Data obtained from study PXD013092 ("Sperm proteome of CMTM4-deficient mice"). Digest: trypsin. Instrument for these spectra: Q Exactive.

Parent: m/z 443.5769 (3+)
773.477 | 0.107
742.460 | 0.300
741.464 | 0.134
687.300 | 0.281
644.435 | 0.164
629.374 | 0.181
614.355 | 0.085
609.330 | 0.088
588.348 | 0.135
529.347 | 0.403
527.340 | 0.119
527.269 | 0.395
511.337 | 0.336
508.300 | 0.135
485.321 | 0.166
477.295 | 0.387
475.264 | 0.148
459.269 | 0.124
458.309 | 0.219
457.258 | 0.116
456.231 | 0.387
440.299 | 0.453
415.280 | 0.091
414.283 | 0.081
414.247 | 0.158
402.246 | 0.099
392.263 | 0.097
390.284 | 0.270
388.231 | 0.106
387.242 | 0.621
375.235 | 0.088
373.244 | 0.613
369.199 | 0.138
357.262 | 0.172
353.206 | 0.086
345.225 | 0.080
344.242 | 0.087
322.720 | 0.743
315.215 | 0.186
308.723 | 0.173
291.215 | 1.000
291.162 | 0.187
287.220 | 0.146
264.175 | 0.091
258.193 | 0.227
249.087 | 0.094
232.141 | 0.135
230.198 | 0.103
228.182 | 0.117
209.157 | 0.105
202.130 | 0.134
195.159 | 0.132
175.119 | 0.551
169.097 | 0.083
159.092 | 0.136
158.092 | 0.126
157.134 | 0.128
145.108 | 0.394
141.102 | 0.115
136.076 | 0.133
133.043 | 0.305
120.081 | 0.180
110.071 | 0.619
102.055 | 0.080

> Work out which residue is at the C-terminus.
Residue: arginine (R).

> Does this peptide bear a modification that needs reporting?
Yes, modified as follows: an iTRAQ 4-plex tag on the N-terminus and carbamidomethylation on C6.

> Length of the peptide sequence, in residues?
It contains 11 residues.

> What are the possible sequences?
(itraq4)-LVTALC(cam)ASGHR
Conf.: very strong
Next best: nothing close

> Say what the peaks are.
imm. H	110.071
imm. C(cam)	133.043
cleaved tag	145.108
y1-NH3	158.092
y1	175.119
a1	230.198
b1	258.193
b2	357.262
y3	369.199
b3-H2O	440.299
y4	456.231
b3	458.309
b4-H2O	511.337
y5	527.269
b4	529.347
y6	687.300

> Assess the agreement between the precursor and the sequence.
The theoretical value, m/z 443.5790, yields a relative error of -4.8 ppm.

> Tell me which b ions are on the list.
b1, b2, b3 and b4.

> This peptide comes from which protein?
Thymidylate kinase (Dtymk, P97930), residues 26 to 36.